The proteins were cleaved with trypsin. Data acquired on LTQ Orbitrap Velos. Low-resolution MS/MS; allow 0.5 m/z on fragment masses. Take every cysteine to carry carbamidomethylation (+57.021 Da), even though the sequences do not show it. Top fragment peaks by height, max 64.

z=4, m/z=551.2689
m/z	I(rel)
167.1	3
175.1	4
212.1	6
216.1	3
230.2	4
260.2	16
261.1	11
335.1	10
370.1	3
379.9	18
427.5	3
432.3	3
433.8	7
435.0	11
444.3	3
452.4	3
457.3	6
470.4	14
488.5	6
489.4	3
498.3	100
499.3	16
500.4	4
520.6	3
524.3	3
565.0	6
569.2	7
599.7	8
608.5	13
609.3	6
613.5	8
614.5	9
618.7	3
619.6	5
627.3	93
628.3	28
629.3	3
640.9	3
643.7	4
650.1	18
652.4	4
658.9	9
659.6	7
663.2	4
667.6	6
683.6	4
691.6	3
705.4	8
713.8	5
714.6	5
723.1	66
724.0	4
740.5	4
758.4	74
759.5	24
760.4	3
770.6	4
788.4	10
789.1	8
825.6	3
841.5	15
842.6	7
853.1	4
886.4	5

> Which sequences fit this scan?
  SKIQKLESDVSTQMEYCR (very high)

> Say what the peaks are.
y1 175.1
y2 335.1
y3 498.3
y4 627.3
y5 758.4
y5(2+) 379.9
y6 886.4
b2 216.1
b4 457.3
b10(2+) 565.0
b11(2+) 608.5
b12(2+) 658.9
b13(2+) 723.1
b14(2+) 788.4
b15(2+) 853.1
b12-H2O(2+) 650.1
y3 13C 499.3
y4 13C 628.3
y5 13C 759.5

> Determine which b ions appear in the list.
b2, b4, b10, b11, b12, b13, b14 and b15.

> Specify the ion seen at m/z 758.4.
The identity of the m/z 758.4 peak is y5: the last 5 residues (MEYCR), charge 1+.

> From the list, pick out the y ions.
y1, y2, y3, y4, y5 and y6.

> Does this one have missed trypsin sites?
2, namely after K2 and K5.